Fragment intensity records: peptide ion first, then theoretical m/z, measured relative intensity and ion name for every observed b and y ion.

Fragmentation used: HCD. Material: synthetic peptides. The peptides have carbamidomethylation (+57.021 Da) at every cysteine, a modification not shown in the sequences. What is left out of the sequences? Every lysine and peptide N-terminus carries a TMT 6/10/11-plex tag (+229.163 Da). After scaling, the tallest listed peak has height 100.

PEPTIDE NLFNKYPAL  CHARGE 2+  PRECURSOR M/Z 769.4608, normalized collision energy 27
619.869	100 [b6++]
703.913	38 [b8++]
538.337	16 [b5++]
300.192	11 [y3]
457.297	10 [b2]
1081.624	10 [y7]
1238.730	8 [b6]
344.213	7 [b1]
604.366	6 [b3]
668.395	6 [b7++]
934.556	6 [y6]
718.409	5 [b4]
820.513	4 [y5]
1194.708	4 [y8]
463.255	3 [y4]
1075.666	3 [b5]

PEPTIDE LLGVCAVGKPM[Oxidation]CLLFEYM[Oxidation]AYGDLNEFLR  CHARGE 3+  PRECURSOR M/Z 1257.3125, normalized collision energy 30
678.926	100 [b9++]
791.441	56 [y6]
343.254	44 [b1]
994.069	44 [b14++]
456.338	33 [b2]
612.428	33 [b4]
1132.125	33 [b16++]
1197.590	33 [y10]
1213.656	33 [b17++]
175.119	22 [y1]
937.527	22 [b13++]
942.564	22 [b7]
963.489	22 [y8]
1067.603	22 [b15++]
1126.553	22 [y9]
1356.844	22 [b9]
435.271	11 [y3]
513.360	11 [b3]
772.459	11 [b5]
843.496	11 [b6]
880.985	11 [b12++]
1507.689	11 [y12]

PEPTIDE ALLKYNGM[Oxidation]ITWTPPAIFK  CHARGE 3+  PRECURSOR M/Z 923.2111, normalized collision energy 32
901.571	100 [y6]
451.289	58 [y6++]
934.031	32 [b12++]
790.468	25 [b10++]
804.518	22 [y5]
1002.619	19 [y7]
683.402	16 [b8++]
523.344	14 [y2]
739.944	14 [b9++]
883.507	13 [b11++]
376.276	9 [y1]
402.763	7 [y5++]
636.428	7 [y3]
707.465	7 [y4]
1188.698	7 [y8]
1289.745	6 [y9]
301.207	4 [b1]
524.352	4 [b5++]
581.373	4 [b6++]
609.884	4 [b7++]
414.291	3 [b2]
442.820	3 [b4++]
527.375	3 [b3]
884.633	3 [b4]
1161.740	3 [b6]
1867.055	3 [b12]
501.813	1 [y7++]
1047.697	1 [b5]
1365.797	1 [b8]
1402.830	1 [y10]
1579.928	1 [b10]

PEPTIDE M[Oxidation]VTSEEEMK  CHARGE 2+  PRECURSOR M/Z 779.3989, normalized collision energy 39
376.276	100 [y1]
507.316	90 [y2]
981.476	70 [y6]
377.206	60 [b1]
1082.524	60 [y7]
636.359	50 [y3]
765.401	40 [y4]
894.444	30 [y5]
1181.592	30 [y8]
476.274	10 [b2]

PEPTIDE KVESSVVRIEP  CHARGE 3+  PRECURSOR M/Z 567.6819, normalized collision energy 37
544.839	100 [b6++]
116.071	52 [y1]
408.273	51 [b3++]
495.305	49 [b5++]
294.218	48 [b1++]
594.374	48 [b7++]
343.752	29 [b2++]
886.499	26 [y8]
451.789	12 [b4++]
1015.542	12 [y9]
799.467	11 [y7]
1114.610	11 [y10]
613.367	9 [y5]
587.428	8 [b1]
712.435	6 [y6]
245.113	5 [y2]

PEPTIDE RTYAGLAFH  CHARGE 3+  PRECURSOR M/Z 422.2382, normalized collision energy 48
156.077	100 [y1]
778.441	27 [b5]
389.724	20 [b5++]
721.419	9 [b4]
361.213	7 [b4++]
244.163	6 [b2++]
325.695	6 [b3++]
386.271	6 [b1]
650.382	5 [b3]
193.639	4 [b1++]
303.145	3 [y2]
891.525	3 [b6]
446.266	2 [b6++]
487.319	2 [b2]

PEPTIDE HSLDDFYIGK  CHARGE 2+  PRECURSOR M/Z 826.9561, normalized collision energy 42
433.297	100 [y2]
797.399	95 [b5]
367.229	89 [b1]
376.276	58 [y1]
454.261	52 [b2]
546.381	40 [y3]
682.372	40 [b4]
856.513	25 [y5]
944.468	20 [b6]
709.445	18 [y4]
1107.531	13 [b7]
567.345	11 [b3]
399.203	7 [b5++]
971.540	7 [y6]
1286.683	6 [y9]